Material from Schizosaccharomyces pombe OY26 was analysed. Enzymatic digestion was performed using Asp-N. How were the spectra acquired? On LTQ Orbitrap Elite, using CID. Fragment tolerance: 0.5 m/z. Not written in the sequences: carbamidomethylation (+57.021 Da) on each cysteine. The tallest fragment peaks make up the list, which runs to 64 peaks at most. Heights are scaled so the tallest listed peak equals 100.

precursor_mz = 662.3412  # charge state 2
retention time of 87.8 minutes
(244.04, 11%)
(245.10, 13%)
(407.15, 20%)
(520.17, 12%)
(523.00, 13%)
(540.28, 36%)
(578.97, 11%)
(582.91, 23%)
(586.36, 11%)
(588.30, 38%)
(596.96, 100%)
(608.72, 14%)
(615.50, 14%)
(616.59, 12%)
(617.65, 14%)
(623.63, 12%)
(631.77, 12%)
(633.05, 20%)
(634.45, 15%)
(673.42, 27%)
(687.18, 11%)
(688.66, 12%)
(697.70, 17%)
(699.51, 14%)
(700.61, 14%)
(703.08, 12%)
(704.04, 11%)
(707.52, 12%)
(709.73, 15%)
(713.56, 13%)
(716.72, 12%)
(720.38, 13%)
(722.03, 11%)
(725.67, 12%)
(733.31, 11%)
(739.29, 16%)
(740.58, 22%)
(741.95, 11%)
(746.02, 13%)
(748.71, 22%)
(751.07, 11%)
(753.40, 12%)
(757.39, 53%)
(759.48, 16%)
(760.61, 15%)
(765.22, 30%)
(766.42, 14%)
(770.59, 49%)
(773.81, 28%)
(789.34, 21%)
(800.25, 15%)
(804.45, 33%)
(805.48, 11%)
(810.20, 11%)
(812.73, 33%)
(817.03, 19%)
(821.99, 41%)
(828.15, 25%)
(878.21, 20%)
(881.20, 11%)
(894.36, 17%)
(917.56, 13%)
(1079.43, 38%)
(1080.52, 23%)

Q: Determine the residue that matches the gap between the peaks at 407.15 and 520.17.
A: The match is leucine or isoleucine (L/I): gap 113.02, residue mass 113.08.

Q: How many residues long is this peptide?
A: 11 residues long.

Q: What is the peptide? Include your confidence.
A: {"DQYLMSRGQIL": "99%"}

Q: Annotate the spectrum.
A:
245.10  y2 +IL
586.36  y5 +RGQ
673.42  y6 +S
804.45  y7 +M
917.56  y8 +L
1080.52  y9 +Y
244.04  b2 +DQ
407.15  b3 +Y
520.17  b4 +L
894.36  b7 +MSR
1079.43  b9 +GQ
540.28  b9++
596.96  b10++ +I
805.48  y7 iso1